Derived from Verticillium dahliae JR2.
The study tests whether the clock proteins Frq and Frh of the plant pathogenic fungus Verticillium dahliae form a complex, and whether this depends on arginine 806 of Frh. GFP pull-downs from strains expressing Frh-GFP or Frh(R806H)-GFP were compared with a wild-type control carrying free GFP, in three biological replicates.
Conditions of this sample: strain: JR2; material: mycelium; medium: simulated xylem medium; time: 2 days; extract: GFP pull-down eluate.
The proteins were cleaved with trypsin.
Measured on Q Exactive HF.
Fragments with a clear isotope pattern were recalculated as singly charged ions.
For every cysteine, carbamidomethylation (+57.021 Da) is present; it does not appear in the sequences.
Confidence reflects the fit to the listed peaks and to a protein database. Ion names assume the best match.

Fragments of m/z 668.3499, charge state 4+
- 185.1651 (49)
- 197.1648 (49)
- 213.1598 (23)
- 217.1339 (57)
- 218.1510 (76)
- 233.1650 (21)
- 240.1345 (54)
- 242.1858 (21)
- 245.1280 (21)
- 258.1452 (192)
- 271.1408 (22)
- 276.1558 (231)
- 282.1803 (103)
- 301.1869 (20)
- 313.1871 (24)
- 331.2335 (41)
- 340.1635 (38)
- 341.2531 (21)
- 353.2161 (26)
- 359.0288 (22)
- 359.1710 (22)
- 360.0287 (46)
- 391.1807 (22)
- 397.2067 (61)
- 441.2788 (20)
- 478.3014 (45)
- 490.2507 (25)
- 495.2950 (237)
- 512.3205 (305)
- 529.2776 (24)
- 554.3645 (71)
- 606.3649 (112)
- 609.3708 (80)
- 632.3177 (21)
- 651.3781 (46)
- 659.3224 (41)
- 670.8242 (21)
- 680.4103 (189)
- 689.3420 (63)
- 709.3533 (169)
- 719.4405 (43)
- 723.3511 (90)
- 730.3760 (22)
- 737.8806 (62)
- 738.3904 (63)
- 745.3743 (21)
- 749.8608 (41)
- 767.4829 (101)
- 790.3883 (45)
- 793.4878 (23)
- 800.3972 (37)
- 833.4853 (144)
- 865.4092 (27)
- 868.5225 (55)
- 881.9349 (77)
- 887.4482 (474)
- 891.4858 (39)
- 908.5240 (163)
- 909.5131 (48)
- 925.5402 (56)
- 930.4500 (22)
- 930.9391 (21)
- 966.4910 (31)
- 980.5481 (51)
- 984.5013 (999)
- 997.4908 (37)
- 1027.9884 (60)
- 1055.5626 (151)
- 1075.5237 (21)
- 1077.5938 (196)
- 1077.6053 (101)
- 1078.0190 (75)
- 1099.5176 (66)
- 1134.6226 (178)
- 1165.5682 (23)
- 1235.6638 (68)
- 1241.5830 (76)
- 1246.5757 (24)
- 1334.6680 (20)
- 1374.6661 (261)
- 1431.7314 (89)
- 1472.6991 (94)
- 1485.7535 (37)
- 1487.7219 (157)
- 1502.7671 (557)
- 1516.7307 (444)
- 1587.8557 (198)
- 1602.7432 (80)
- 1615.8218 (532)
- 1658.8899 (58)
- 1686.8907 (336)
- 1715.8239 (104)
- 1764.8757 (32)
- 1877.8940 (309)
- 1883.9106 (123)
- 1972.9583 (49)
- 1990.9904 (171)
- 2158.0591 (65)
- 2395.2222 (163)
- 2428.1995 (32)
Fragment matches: none
Plausible peptides: none found
Measured neutral mass: 2669.370 Da